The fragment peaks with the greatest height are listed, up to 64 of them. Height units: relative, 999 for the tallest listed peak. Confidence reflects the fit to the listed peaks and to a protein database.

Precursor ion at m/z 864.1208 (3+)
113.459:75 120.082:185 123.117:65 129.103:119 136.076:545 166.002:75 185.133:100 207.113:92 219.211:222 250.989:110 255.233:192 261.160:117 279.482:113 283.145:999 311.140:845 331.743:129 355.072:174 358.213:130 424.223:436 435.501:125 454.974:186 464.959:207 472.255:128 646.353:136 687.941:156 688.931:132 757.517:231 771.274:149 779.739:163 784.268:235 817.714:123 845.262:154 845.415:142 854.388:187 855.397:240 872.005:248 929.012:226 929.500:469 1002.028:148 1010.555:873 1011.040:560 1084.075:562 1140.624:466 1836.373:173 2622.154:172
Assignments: y2 +NK (261.160), y3 +P (358.213), y4 +N (472.255), y18 2+ (929.012), y19 2+ +Y (1010.555), y20 2+ +F (1084.075), y21 2+ +L (1140.624), b2 +YF (311.140), b3 +L (424.223), y1-H2O (129.103), y19-NH3 2+ (1002.028), a2 (283.145), F immonium (120.082), Y immonium (136.076)
Likeliest peptide: YFLFYDGETVSGKVSLALKNPNK (confidence 0.90)
PTMs: none
Elemental formula: C121H184N28O35
Error: -2.8 ppm
Bonds covered: 7 of 22
Measured neutral mass: 2589.341 Da
Residues whose order the peaks leave open: Y1-F2, D6-K19, N22-K23

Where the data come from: The sample comes from Homo sapiens. Enzyme: trypsin. MS2 fragmentation method: HCD.